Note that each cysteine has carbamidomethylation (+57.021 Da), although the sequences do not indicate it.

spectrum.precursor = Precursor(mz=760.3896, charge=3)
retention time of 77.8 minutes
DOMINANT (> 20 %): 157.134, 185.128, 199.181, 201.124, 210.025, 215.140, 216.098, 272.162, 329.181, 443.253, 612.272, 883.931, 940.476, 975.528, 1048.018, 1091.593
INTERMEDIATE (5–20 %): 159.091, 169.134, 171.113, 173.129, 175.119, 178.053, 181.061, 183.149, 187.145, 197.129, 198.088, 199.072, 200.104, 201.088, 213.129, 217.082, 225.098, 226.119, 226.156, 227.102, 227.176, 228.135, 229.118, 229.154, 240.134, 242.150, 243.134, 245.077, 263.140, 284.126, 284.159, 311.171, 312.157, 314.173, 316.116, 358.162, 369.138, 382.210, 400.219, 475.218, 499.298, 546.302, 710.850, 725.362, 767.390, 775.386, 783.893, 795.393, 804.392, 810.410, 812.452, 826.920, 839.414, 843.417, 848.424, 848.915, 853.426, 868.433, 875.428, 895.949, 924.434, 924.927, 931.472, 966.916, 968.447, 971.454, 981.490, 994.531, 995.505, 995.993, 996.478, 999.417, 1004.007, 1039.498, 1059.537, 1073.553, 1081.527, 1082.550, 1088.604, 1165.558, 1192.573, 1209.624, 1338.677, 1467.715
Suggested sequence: ALSQLAEVEEKIDQLHQEQA (very strong)
Theoretical neutral mass: 2278.1441 Da
Precursor error: +1.3 ppm
Source protein: Sorting nexin-2 (SNX2, O60749)
Position in protein: 363-382
Protein's organism: Homo sapiens
Precursor neutral mass: 2278.147 Da
Peak assignments:
475.218	y_4
612.272	y_5
725.362	y_6
853.426	y_7
968.447	y_8
1081.527	y_9
1209.624	y_10
1338.677	y_11
1467.715	y_12
783.893	y_13++
848.424	y_14++
883.931	y_15++
940.476	y_16++
1048.018	y_18++
185.128	b_2
272.162	b_3
400.219	b_4
812.452	b_8
200.104	y_2-H2O
201.088	y_2-NH3
775.386	y_13-NH3++
839.414	y_14-H2O++
875.428	y_15-NH3++
931.472	y_16-H2O++
995.505	y_17-H2O++
995.993	y_17-NH3++
1039.498	y_18-NH3++
382.210	b_4-H2O
157.134	a_2
311.171	int LSQ-H2O
314.173	int LAE
329.181	int LSQ
358.162	int EVE

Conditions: Sample species: Homo sapiens. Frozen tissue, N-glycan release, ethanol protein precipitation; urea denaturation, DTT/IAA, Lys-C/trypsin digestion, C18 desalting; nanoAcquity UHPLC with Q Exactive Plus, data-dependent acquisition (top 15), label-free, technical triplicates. Recorded for this sample: material: lung tissue; clinical group: lung adenocarcinoma tumor; method: nanoLC-MS/MS, Q Exactive Plus, data-dependent, label-free. Fragmentation used: HCD.